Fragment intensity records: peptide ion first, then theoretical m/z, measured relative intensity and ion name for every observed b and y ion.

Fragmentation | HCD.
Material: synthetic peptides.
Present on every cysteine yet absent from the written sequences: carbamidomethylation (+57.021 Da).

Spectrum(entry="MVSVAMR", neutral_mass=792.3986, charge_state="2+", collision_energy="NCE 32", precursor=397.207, mz_values=[175.12,231.12,238.64,282.15,306.16,318.15,331.69,377.20,476.26,488.25,563.30,662.37], intensity_values=[15,11,1,1,3,2,1,12,8,1,100,17], label=["y1","b2","y4(2+)","y5(2+)","y2","b3","y6(2+)","y3","y4","b5","y5","y6"])

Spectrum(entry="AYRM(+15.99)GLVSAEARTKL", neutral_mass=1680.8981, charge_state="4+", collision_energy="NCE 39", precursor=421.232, mz_values=[132.10,196.11,235.11,260.20,294.70,359.22,361.24,363.22,391.21,394.73,438.25,487.79,517.35,588.38,595.27,708.35,717.43,788.46,875.49,974.56], intensity_values=[100,4,7,14,8,4,6,8,24,15,17,5,10,81,37,23,77,48,81,4], label=["y1","b3(2+)","b2","y2","y5(2+)","y6(2+)","y3","y10(3+)","b3","y7(2+)","y8(2+)","y9(2+)","y4","y5","b5","b6","y6","y7","y8","y9"])

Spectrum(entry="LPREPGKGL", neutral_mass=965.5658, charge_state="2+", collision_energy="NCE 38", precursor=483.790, mz_values=[132.10,189.12,211.14,248.65,317.22,367.25,374.24,378.72,389.73,418.24,427.25,471.29,496.29,593.34,600.34,650.36,756.44,778.46,835.48,853.49], intensity_values=[36,46,3,4,15,25,5,1,16,67,60,17,54,10,2,90,19,52,15,100], label=["y1","y2","b2","b4(2+)","y3","b3","y4","y7(2+)","b7(2+)","b8(2+)","y8(2+)","y5","b4","b5","y6","b6","y7","b7","b8","y8"])

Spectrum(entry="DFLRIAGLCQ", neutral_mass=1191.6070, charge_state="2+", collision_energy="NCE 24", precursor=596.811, mz_values=[147.08,263.10,307.11,376.19,387.22,420.19,443.76,465.76,477.21,523.78,532.29,548.25,645.37,661.33,716.41,773.43,817.43,886.51,930.52,1046.55], intensity_values=[25,11,62,3,2,4,17,2,13,21,9,6,14,4,55,17,7,100,6,44], label=["y1","b2","y2","b3","b7(2+)","y3","b8(2+)","y8(2+)","y4","b9(2+)","b4","y5","b5","y6","b6","b7","y7","b8","y8","b9"])

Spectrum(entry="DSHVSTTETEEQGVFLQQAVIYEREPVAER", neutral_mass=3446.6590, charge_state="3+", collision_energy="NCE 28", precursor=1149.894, mz_values=[175.12,340.13,428.74,439.19,526.23,571.32,700.36,857.36,1052.56,1116.59,1181.11,1245.63,1296.16,1360.68,1411.20,1461.73,1505.24,1554.78], intensity_values=[26,100,7,64,22,12,6,6,18,12,10,16,23,10,16,14,34,10], label=["y1","b3","y7(2+)","b4","b5","y5","y6","b8","y18(2+)","y19(2+)","y20(2+)","y21(2+)","y22(2+)","y23(2+)","y24(2+)","y25(2+)","y26(2+)","y27(2+)"])

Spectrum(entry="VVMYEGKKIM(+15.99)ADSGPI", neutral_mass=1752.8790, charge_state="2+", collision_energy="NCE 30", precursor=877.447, mz_values=[199.14,229.15,286.18,330.18,373.21,488.24,493.25,559.27,622.29,631.33,633.83,691.35,706.31,712.86,734.86,763.37,778.38,807.41,811.90,827.91,935.50,947.49,1048.59,1075.58,1132.60,1261.65,1266.66,1381.69,1424.71,1468.72,1525.74,1555.75], intensity_values=[53,100,20,26,10,4,7,5,6,3,3,13,5,14,4,6,27,3,6,9,8,10,11,4,21,8,5,8,11,4,7,6], label=["b2","y2","y3","b3","y4","y5","b4","y6","b5","y12(2+)","b11(2+)","b12(2+)","y7","y13(2+)","b13(2+)","b14(2+)","y14(2+)","b7","b15(2+)","y15(2+)","b8","y9","b9","y10","y11","y12","b11","b12","y13","b13","b14","y14"])

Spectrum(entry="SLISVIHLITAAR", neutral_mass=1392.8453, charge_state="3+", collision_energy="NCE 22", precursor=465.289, mz_values=[175.12,201.12,246.16,314.21,317.19,391.24,401.24,418.24,447.78,497.31,531.32,540.83,597.37,644.41,653.91,750.45,781.47,863.53,894.55,993.62], intensity_values=[1,22,1,3,1,5,1,3,6,6,3,49,100,3,1,1,4,1,1,1], label=["y1","b2","y2","b3","y3","y7(2+)","b4","y4","y8(2+)","y9(2+)","y5","y10(2+)","y11(2+)","y6","y12(2+)","b7","y7","b8","y8","y9"])

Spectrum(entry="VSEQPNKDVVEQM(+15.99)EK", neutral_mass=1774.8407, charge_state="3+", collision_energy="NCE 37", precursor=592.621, mz_values=[147.11,187.11,212.10,276.16,316.15,390.18,392.20,423.19,444.21,449.72,499.25,541.26,551.25,561.28,618.30,655.30,666.83,680.29,730.86,779.36,783.40,795.38,838.89,878.43,898.43,993.46,997.49,1121.55,1235.59,1332.65], intensity_values=[31,65,71,27,8,3,2,52,12,14,3,2,42,13,16,3,75,100,2,73,8,3,22,30,60,41,24,17,7,21], label=["y1","b2","y3(2+)","y2","b3","y6(2+)","b7(2+)","y3","b4","b8(2+)","b9(2+)","b5","y4","y9(2+)","y10(2+)","b6","y11(2+)","y5","y12(2+)","y6","b7","y13(2+)","y14(2+)","y7","b8","y8","b9","y9","y10","y11"])

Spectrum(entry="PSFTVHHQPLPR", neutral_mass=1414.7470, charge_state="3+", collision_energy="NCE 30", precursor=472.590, mz_values=[175.12,185.09,272.17,332.16,374.22,403.70,433.21,442.75,467.73,482.31,492.28,532.28,542.80,610.37,616.34,659.85,669.34,747.43,884.48,983.55], intensity_values=[11,23,12,2,22,3,3,30,9,73,8,2,20,30,40,100,9,40,19,2], label=["y1","b2","y2","b3","y6(2+)","b7(2+)","b4","y7(2+)","b8(2+)","y4","y8(2+)","b5","y9(2+)","y5","y10(2+)","y11(2+)","b6","y6","y7","y8"])